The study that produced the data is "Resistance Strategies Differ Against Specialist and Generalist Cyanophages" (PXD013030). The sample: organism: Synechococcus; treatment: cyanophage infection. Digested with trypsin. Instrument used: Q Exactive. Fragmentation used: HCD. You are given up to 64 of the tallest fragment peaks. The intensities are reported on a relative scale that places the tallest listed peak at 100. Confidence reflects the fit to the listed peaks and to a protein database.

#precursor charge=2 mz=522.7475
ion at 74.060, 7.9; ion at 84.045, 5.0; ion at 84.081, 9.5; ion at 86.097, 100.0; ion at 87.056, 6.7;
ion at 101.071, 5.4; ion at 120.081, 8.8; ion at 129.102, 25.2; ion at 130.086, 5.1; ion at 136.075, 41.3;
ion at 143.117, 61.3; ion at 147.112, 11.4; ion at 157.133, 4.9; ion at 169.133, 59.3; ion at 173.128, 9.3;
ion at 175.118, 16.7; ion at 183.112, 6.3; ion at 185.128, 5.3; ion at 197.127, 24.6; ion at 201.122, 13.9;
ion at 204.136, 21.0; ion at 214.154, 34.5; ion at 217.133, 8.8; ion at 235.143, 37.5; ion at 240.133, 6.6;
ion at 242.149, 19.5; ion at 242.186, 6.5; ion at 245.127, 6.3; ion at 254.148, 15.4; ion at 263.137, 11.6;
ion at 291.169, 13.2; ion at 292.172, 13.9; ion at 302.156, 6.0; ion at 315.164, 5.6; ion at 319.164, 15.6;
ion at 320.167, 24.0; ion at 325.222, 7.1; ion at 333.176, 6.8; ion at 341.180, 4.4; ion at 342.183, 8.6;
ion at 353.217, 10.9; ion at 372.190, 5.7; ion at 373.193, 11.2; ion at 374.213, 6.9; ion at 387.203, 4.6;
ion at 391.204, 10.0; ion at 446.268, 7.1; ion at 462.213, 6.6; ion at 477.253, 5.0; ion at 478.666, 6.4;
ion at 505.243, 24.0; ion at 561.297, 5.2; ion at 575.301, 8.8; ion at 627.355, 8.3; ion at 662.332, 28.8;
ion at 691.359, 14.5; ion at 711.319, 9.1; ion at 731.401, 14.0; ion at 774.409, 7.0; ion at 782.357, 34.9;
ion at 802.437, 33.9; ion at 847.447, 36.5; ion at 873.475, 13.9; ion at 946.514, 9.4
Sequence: YVAGFSNMR (prob. 0.65); anything else (prob. 0.35)
Peaks accounted for:
- 87.06: imm. N
- 120.08: imm. F
- 136.08: imm. Y
- 175.12: y1
- 235.14: a2
- 245.13: b2-H2O
- 263.14: b2
- 711.32: y6
- 782.36: y7